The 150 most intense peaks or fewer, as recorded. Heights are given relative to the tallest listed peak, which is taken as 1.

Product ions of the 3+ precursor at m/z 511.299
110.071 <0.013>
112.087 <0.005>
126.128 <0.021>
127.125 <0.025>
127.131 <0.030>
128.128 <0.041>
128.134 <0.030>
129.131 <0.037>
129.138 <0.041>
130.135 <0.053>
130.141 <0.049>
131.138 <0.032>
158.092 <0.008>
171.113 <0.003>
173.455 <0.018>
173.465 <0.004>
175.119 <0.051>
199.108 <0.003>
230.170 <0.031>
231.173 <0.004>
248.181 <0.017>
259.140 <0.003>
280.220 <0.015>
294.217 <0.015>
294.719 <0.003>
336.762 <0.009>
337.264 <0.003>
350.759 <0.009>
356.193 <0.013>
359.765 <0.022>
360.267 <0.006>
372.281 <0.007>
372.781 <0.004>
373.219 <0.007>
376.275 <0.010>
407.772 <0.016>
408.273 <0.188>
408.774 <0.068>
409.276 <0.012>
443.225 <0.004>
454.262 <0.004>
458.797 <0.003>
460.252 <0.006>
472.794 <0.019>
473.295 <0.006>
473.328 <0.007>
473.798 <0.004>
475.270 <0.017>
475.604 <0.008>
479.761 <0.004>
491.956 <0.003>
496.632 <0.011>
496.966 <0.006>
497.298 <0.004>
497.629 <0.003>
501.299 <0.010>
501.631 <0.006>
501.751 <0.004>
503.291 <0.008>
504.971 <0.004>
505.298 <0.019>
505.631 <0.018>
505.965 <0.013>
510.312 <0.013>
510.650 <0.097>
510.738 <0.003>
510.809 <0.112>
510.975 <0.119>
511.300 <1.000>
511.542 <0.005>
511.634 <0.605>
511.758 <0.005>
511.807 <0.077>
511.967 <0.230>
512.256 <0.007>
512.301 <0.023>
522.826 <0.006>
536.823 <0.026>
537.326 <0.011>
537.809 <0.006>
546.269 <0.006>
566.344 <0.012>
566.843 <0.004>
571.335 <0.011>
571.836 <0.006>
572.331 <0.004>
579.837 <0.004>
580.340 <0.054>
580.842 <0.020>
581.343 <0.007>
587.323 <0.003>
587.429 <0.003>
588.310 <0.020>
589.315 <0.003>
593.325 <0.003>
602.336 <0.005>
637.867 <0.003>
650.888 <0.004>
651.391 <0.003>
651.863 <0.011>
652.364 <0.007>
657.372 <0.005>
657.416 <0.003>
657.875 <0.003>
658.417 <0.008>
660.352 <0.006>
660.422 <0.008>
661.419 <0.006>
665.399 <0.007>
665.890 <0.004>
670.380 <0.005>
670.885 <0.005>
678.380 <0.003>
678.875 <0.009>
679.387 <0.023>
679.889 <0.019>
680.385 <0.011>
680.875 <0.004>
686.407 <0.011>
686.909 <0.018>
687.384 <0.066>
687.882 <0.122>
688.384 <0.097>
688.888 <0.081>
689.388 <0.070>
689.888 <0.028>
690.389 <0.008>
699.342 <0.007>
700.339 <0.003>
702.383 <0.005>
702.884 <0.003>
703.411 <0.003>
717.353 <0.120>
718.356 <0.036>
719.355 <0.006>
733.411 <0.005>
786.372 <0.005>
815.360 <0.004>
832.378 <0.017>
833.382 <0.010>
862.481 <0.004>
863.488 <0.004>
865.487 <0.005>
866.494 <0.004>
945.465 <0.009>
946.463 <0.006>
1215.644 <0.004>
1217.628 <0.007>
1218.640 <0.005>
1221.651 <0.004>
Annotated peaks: imm. R-NH3 (112.09) | reporter (126.13) | reporter (127.13) | reporter (127.13) | reporter (128.13) | reporter (128.13) | reporter (129.13) | reporter (129.14) | reporter (130.14) | reporter (130.14) | reporter (131.14) | y1-NH3 (158.09) | int. PT-CO (171.11) | y1 (175.12) | int. PT (199.11) | cleaved tag (230.17) | cleaved tag isotope (231.17) | y2-NH3 (259.14) | b1^2 (294.22) | b1^2 isotope (294.72) | b2^2 (350.76) | y3-NH3 (356.19) | y3 (373.22) | b3^2 (408.27) | b3^2 isotope (408.77) | b3^2 2nd isotope (409.28) | y4-NH3 (443.23) | y4 (460.25) | b4^2 (472.79) | b4^2 isotope (473.30) | b4^2 2nd isotope (473.80) | p-H2O^3 (505.30) | p-H2O^3 isotope (505.63) | p-H2O^3 2nd isotope (505.97) | p^3 (511.30) | p^3 isotope (511.63) | p^3 2nd isotope (511.97) | p^3 3rd isotope (512.30) | b5^2 (536.82) | b5^2 isotope (537.33) | b6-H2O^2 (571.34) | b6-H2O^2 isotope (571.84) | b6^2 (580.34) | b6^2 isotope (580.84) | b6^2 2nd isotope (581.34) | b1 (587.43) | y5 (588.31) | y5 isotope (589.32) | b8-H2O^2 (670.38) | b8-H2O^2 isotope (670.89) | b8^2 (679.39) | b8^2 isotope (679.89) | b8^2 2nd isotope (680.39) | y6-H2O (699.34) | y6-H2O isotope (700.34) | y6 (717.35) | y6 isotope (718.36) | y6 2nd isotope (719.36) | y7-NH3 (815.36) | y7 (832.38) | y7 isotope (833.38) | y8 (945.47) | y8 isotope (946.46)
Peptide candidates:
1) [+229.1629]-K[+229.1629]LN[+0.9840]EQSPTR: almost certain, 99%
Chemical formula: C60[13C]8H116N16[15N]2O21 | Intensity explained: 70% | Backbone bonds with an ion: 7 of 8 | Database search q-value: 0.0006 | Source protein: Vesicle-trafficking protein SEC22b (SEC22B, O75396) | Protein positions: 43-51 | Organism: Homo sapiens | Precursor neutral mass: 1530.875 Da | Order not shown by the fragments: P7-T8

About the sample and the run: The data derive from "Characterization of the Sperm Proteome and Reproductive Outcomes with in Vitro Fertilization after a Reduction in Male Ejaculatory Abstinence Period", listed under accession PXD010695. The material is from Homo sapiens. Sample conditions: material: sperm from semen; clinical group: normal. Protein digestion was performed with trypsin. Acquired on Orbitrap Fusion with HCD.